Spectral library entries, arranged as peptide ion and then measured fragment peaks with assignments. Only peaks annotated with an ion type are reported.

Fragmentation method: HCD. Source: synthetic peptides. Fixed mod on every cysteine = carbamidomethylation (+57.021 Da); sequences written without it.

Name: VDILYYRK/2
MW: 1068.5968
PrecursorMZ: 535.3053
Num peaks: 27
129.102 20 y1-H2O
130.086 3 y1-NH3
136.075 3 immonium Y
147.113 12 y1
187.108 8 a2
199.180 5 internal-IL-CO
215.102 28 b2
227.175 5 internal-IL
249.160 3 internal-LY-CO
277.154 3 internal-LY
300.191 6 a3
303.213 3 y2
328.186 46 b3
342.203 3 internal-DIL
371.715 11 y5²⁺
413.275 4 a4
428.257 100 y6²⁺
441.270 12 b4
466.277 25 y3
485.771 34 y7²⁺
526.301 9 precursor-H2O²⁺
526.790 4 precursor-NH3²⁺
629.340 84 y4
742.424 77 y5
855.508 31 y6
923.496 6 b7
970.534 21 y7
Match probability: 0.99